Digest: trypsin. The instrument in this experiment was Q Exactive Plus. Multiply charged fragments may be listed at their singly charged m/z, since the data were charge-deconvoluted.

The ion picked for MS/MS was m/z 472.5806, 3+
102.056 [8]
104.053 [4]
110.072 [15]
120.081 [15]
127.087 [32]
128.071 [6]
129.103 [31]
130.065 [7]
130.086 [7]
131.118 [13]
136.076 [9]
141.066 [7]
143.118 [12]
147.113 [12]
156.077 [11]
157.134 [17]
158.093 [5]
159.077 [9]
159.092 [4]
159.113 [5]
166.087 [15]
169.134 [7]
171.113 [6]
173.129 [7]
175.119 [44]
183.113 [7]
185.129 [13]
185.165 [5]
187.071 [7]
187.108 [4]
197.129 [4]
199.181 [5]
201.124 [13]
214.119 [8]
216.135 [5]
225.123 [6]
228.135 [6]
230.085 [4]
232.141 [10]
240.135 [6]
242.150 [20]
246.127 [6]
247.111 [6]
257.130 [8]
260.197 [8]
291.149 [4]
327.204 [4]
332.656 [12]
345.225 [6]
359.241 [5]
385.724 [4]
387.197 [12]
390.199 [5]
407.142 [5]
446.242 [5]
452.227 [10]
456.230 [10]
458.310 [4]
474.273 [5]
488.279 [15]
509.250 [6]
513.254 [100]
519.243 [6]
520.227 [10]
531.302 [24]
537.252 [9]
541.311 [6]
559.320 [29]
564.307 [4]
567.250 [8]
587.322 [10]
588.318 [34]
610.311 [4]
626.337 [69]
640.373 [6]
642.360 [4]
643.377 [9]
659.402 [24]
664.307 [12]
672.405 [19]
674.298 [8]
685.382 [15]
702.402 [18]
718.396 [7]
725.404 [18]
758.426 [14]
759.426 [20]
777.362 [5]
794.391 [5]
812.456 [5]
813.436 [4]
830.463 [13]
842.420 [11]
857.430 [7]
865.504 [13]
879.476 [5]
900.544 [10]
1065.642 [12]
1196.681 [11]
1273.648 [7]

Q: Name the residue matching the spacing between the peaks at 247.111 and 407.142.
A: The interval measures 160.031 and matches cysteine (C) with carbamidomethylation, residue mass 160.031.

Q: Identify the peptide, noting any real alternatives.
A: VM(+15.99)C(+57.02)IK(+43.01)VLGGSHR
Confidence: 0.90
Other contenders: n/a

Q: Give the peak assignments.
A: [(104.053, "imm. M"), (110.072, "imm. H"), (158.093, "y(1)-NH3"), (175.119, "y(1)"), (183.113, "b(2)-CH4SO"), (228.135, "internal LGG"), (247.111, "b(2)"), (257.130, "y(5)²⁺"), (327.204, "internal VLGG"), (407.142, "b(3)"), (456.230, "y(4)"), (513.254, "y(5)"), (520.227, "b(4)"), (626.337, "y(6)"), (674.298, "b(5)-NH3"), (725.404, "y(7)"), (879.476, "y(8)-NH3")]

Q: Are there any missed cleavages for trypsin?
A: No missed sites.

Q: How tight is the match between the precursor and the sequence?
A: Referenced to the computed m/z of 472.5797, the error is +1.9 ppm.

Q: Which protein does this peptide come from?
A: Large ribosomal subunit protein uL14 (rplN, A0A094XHP3), residues 19 to 30.